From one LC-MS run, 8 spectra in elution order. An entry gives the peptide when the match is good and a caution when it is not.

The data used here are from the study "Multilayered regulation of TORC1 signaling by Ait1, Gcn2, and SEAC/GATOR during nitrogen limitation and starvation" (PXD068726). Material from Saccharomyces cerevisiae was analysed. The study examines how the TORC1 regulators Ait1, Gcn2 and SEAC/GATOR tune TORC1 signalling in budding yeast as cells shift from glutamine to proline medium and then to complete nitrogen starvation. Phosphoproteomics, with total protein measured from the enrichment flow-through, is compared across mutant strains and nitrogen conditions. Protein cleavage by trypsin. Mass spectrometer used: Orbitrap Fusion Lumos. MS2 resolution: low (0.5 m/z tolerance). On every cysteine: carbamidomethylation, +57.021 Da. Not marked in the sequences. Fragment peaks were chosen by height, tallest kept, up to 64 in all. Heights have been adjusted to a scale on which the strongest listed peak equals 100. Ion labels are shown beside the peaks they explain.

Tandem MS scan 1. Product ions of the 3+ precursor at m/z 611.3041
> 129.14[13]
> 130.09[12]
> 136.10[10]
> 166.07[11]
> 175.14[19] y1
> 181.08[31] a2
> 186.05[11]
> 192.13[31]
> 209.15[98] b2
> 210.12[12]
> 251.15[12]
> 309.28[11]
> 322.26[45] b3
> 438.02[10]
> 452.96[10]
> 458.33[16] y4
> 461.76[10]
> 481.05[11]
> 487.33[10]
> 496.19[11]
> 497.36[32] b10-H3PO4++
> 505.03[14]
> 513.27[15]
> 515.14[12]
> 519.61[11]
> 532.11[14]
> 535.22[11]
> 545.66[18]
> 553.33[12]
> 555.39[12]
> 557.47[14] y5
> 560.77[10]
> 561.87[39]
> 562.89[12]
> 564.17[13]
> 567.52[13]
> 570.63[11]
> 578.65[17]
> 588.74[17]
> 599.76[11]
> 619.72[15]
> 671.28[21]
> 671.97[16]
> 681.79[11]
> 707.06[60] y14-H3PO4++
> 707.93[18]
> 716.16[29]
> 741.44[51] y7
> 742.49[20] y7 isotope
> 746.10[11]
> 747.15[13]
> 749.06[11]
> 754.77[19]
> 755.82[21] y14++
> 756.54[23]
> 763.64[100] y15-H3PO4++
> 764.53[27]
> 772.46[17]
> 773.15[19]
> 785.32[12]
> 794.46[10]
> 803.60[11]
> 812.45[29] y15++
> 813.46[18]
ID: AHLASNSSRS(+79.97)PSVSPVR [80%]; else AHLASNSS(+79.97)RSPSVSPVR [10%]; else AHLASNS(+79.97)SRSPSVSPVR [5%]
Source protein: GLC7-interacting protein 4 (GIP4, P39732)

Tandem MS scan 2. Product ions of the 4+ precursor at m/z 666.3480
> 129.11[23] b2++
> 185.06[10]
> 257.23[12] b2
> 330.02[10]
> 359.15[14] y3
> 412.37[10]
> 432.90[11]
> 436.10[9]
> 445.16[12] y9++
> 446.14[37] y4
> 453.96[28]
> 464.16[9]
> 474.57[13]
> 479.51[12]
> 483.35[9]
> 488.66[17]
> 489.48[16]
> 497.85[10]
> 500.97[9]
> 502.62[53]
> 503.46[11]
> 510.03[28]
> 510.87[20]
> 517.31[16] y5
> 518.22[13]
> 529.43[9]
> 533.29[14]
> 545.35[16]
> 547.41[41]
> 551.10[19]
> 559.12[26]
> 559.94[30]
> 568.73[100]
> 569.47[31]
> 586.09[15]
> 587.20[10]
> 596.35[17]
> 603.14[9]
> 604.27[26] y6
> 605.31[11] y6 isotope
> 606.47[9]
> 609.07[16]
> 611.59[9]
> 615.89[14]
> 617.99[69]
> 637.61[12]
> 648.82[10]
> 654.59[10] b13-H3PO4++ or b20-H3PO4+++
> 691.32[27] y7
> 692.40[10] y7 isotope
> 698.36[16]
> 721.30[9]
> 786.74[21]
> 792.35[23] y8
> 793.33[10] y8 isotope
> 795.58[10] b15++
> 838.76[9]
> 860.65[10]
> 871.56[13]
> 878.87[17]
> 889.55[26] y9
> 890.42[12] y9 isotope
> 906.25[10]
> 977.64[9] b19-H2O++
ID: KKPSITKLPASSS(+79.97)PSPSPTSSASPSR [35%]; else KKPSITKLPASSSPS(+79.97)PSPTSSASPSR [15%]; else KKPS(+79.97)ITKLPASSSPSPSPTSSASPSR [15%]; else KKPSITKLPAS(+79.97)SSPSPSPTSSASPSR [10%]; else something else [25%]

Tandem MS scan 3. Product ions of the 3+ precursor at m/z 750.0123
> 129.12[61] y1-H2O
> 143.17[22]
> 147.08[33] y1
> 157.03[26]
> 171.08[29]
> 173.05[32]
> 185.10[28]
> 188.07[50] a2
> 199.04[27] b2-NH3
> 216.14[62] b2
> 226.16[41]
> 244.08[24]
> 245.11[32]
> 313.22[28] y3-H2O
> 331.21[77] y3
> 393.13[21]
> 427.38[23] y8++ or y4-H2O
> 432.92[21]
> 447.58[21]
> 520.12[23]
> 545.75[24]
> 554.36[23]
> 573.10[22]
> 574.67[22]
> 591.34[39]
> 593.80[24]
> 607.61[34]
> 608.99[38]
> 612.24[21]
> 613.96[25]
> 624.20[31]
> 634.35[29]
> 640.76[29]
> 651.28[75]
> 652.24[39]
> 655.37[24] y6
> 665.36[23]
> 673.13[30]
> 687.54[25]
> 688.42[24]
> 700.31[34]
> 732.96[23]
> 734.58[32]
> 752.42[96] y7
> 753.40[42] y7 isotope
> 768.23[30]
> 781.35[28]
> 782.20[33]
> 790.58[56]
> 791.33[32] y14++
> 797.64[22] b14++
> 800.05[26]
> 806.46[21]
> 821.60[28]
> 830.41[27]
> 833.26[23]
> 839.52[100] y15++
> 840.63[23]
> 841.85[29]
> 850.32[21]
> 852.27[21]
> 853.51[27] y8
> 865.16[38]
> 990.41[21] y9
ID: NTTSS(+79.97)PPTS(+79.97)PKHTPPLNPSK [50%]; else NTTS(+79.97)SPPTS(+79.97)PKHTPPLNPSK [20%]; else NTTSS(+79.97)PPT(+79.97)SPKHTPPLNPSK [5%]; else NTTS(+79.97)S(+79.97)PPTSPKHTPPLNPSK [5%]; else something else [20%]

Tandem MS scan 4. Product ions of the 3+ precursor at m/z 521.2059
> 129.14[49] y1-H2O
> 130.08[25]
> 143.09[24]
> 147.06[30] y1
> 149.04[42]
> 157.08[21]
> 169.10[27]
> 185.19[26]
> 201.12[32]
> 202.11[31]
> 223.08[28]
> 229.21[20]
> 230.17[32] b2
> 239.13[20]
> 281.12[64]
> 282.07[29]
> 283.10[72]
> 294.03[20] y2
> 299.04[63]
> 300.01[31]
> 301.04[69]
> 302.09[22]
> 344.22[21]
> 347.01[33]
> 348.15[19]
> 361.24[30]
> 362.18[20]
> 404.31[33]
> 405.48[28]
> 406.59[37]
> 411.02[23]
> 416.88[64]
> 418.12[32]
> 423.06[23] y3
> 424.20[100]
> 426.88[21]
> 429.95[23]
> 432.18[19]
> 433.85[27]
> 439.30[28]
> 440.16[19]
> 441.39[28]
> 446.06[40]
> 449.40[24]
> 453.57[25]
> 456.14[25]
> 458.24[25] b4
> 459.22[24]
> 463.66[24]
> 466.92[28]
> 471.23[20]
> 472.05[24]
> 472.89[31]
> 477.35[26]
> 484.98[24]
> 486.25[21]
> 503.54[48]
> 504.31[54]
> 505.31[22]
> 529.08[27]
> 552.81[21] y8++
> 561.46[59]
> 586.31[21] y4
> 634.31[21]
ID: NDLDDVS(+79.97)HYEM(+15.99)K [99%]
Modifications: phosphorylation on S7 and oxidation on M11
Theoretical neutral mass: 1560.5804 Da
Mass error: +9.9 ppm
Explained intensity: 11%
Source protein: High-affinity glutamine permease (GNP1, P48813)
Residues whose order the peaks leave open: N1-D2, L3-D4, D5-H8

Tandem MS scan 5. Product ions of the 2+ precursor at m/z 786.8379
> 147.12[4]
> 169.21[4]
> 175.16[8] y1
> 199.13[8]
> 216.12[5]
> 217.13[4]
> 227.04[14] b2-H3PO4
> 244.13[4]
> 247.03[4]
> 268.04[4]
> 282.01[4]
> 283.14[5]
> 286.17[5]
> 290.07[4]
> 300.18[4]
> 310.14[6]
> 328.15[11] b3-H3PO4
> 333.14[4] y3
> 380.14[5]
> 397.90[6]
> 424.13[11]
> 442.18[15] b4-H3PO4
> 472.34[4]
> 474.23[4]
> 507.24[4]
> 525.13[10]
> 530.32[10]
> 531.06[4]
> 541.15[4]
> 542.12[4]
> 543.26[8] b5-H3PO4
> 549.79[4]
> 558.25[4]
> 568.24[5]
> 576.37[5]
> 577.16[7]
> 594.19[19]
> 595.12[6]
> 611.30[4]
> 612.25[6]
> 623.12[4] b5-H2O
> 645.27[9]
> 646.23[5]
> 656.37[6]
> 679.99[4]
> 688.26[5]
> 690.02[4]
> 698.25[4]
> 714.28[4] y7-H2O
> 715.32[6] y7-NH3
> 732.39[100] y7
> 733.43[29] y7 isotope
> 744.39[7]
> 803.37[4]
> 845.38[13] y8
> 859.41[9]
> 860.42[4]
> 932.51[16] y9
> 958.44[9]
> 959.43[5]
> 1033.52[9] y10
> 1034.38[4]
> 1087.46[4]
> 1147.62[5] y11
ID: (+42.01)-S(+79.97)DTNTSIPNTSSAR [75%]; else (+42.01)-SDT(+79.97)NTSIPNTSSAR [20%]
Source protein: Cell division control protein 25 (CDC25, P04821)

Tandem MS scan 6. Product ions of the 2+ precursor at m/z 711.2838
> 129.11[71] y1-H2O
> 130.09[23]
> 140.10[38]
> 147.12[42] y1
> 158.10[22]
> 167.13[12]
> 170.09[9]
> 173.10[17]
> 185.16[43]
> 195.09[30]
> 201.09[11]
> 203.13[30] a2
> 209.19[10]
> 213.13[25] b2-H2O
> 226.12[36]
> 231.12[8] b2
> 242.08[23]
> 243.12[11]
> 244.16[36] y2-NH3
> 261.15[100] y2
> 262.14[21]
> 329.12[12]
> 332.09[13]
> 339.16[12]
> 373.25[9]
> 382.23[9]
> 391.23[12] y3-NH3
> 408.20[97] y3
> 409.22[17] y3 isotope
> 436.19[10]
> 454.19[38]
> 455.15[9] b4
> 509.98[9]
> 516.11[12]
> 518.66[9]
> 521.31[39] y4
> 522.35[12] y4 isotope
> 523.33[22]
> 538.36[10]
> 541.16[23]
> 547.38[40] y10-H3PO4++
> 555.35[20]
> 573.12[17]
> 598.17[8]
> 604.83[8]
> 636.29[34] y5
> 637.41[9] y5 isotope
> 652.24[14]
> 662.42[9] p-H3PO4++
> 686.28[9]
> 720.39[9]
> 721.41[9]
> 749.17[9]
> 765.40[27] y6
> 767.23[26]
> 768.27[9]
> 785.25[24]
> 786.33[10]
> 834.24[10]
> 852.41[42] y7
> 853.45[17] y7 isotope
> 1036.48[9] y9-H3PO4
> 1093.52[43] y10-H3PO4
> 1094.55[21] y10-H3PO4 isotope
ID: ETGS(+79.97)DSEDLFNK [95%]
Modifications: phosphorylation on S4
Theoretical neutral mass: 1420.5395 Da
Mass error: +9.5 ppm
Explained intensity: 53%
Source protein: Histone promoter control protein 2 (HPC2, Q01448)
Residues whose order the peaks leave open: E1-T2, G3-S4

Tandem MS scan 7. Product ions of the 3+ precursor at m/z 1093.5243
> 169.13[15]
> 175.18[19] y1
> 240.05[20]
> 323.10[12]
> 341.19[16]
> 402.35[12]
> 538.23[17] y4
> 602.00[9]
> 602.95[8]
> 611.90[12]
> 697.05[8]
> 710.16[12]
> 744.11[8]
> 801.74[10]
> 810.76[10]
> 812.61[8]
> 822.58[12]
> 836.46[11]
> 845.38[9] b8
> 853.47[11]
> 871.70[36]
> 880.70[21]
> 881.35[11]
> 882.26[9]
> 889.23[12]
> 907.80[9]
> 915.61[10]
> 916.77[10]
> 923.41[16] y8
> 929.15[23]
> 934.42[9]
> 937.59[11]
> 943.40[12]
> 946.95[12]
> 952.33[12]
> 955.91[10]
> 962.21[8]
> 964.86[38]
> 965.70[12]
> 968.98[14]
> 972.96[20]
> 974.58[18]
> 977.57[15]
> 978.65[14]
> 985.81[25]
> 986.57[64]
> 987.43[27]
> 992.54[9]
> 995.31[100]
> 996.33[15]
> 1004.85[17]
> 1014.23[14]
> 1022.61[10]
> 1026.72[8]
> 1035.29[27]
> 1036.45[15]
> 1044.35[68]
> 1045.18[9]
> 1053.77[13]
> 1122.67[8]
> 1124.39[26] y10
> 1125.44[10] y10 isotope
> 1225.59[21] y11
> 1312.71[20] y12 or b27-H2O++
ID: TSNNNNVTAVPAATPANTNNSTSNANTVFSER [90%]
Modifications: none
Theoretical neutral mass: 3277.5196 Da
Mass error: +9.6 ppm
Explained intensity: 12%
Source protein: SWI/SNF chromatin-remodeling complex subunit SWI1 (SWI1, P09547)
Residues whose order the peaks leave open: T1-T8, A9-S21, S23-N24, A25-V28, F29-E31

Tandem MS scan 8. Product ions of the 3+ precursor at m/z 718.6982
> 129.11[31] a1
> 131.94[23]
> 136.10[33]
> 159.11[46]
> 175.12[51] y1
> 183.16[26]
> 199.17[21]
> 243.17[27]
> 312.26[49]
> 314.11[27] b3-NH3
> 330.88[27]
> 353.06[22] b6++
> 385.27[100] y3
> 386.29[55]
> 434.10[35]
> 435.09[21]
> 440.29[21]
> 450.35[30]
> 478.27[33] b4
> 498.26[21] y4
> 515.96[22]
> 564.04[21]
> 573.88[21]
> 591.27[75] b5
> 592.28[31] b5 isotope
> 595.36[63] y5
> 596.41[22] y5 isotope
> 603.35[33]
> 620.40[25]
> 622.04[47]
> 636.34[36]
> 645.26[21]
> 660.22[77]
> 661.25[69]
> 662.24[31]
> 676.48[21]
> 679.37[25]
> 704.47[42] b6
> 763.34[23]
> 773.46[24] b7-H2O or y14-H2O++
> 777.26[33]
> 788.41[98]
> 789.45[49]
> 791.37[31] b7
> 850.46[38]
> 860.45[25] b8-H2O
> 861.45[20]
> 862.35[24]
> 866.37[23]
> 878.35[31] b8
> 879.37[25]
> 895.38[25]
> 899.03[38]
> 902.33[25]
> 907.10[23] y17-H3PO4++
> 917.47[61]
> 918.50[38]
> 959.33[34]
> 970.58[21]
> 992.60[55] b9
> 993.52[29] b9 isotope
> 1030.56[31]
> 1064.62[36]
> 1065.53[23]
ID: RSSFLLSSNPTDSS(+79.97)PIPLR [80%]; else RSSFLLSSNPTDS(+79.97)SPIPLR [15%]
Source protein: Probable serine/threonine-protein kinase KCC4 (KCC4, P25389)